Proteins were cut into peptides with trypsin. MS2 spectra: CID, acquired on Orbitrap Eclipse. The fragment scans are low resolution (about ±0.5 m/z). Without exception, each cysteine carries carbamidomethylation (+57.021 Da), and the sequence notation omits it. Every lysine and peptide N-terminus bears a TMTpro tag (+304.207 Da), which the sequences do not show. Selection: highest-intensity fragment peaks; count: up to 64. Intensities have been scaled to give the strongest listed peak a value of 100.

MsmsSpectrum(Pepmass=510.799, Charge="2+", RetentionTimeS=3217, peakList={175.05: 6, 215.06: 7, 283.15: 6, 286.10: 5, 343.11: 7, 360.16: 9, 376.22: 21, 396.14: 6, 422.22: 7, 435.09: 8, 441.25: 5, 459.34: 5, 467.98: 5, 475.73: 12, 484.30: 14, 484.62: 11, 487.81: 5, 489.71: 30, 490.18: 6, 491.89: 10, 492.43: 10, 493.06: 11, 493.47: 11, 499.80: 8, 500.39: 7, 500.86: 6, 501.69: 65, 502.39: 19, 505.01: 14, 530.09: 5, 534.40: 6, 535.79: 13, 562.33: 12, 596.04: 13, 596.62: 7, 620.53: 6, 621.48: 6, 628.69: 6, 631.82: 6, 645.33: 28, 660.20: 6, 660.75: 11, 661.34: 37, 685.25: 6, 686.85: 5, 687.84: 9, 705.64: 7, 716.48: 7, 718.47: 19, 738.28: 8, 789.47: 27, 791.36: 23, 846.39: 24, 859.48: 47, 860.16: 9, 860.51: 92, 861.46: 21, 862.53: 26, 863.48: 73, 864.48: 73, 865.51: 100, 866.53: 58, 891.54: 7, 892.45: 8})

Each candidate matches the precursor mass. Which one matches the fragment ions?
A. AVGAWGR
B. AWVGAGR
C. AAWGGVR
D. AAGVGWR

The answer is AWVGAGR, option B.

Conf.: very high
Labelled peaks:
  175.05 y1
  215.06 y2-NH3
  286.10 y3-NH3
  343.11 y4-NH3
  360.16 y4
  376.22 b1
  441.25 y5-H2O
  459.34 y5
  501.69 prec-H2O^2
  534.40 a2
  562.33 b2
  645.33 y6
  661.34 b3
  718.47 b4
  789.47 b5
  846.39 b6